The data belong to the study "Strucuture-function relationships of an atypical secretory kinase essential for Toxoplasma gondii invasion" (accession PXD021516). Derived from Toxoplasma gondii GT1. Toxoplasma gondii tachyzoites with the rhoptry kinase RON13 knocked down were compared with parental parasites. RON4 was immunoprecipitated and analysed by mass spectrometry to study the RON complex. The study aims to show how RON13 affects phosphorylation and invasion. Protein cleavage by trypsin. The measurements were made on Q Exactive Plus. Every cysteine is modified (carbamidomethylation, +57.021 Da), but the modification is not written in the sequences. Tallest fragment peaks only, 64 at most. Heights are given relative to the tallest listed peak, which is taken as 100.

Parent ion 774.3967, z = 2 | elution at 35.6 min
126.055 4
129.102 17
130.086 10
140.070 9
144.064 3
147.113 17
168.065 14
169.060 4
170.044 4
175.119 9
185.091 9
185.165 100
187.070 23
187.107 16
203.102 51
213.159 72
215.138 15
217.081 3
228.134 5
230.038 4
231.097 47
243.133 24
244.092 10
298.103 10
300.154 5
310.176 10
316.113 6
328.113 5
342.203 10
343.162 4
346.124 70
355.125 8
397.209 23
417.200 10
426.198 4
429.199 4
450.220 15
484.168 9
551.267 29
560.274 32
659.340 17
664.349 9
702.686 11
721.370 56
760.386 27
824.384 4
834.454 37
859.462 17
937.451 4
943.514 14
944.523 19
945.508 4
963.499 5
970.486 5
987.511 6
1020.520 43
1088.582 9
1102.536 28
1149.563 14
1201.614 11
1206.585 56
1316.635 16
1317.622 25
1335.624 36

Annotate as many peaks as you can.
[(147.113, "y1 +K"), (450.220, "y4 +SSE"), (551.267, "y5 +T"), (664.349, "y6 +L"), (721.370, "y7 +G"), (834.454, "y8 +L"), (963.499, "y9 +E"), (1020.520, "y10 +G"), (1149.563, "y11 +E"), (1206.585, "y12 +G"), (1335.624, "y13 +E"), (213.159, "b2 +VL"), (342.203, "b3 +E"), (129.102, "y1-H2O"), (130.086, "y1-NH3"), (1317.622, "y13-H2O"), (185.165, "a2"), (169.060, "int(EG-H2O)"), (187.070, "int(EG)"), (215.138, "int(LT)"), (217.081, "int(SE)"), (243.133, "int(LE)"), (244.092, "int(GEG)"), (298.103, "int(EGE-H2O)"), (300.154, "int(LEG)"), (316.113, "int(EGE)"), (429.199, "int(LEGE)")]

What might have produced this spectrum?
1) VLEGEGELGLTSSEK	0.99

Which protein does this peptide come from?
cysteine--tRNA ligase (TGGT1_299810, S7UGP2), residues 416 to 430.

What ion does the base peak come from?
Peak m/z 185.165 -> a2: the first 2 residues (VL), charge 1+, minus CO.

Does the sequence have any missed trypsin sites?
It has none.

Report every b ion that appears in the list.
b2 and b3.